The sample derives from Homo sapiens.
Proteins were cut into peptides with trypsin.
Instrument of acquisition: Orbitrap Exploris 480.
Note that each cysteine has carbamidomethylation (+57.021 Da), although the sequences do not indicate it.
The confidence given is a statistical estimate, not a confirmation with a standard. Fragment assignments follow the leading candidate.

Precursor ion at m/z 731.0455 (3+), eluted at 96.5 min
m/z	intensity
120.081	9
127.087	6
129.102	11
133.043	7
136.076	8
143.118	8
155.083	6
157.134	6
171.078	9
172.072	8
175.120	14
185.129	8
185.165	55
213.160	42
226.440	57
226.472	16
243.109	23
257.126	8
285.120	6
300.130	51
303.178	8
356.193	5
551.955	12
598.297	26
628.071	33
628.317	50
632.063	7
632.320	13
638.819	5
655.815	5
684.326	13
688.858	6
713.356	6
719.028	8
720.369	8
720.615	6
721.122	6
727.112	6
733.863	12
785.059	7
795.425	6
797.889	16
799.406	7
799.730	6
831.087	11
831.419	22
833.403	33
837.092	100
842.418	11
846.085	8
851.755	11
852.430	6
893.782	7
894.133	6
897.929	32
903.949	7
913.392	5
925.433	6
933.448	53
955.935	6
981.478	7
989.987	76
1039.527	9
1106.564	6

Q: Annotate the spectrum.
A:
- 989.987: y17^2
- 185.165: a2
- 933.448: y16^2
- 213.160: b2
- 833.403: y14^2
- 897.929: y15^2
- 598.297: y9^2
- 797.889: y13^2
- 175.120: y1
- 684.326: y11^2
- 733.863: y12^2
- 1039.527: y18^2
- 136.076: imm Y
- 981.478: y17-17^2
- 133.043: imm C(cam)
- 795.425: y6
- 356.193: int AQVG
- 655.815: y10^2

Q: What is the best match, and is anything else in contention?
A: LVLAEAQVGDERDYVCVVR [almost certain]

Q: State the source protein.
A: Basal cell adhesion molecule (BCAM, P50895), residues 110 to 128.

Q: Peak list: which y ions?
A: y1, y6, y9, y10, y11, y12, y13, y14, y15, y16, y17 and y18.

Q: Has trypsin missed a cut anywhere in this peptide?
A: 1, after R12.

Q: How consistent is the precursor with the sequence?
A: The calculated m/z comes out at 731.0440, for an error of +2.0 ppm.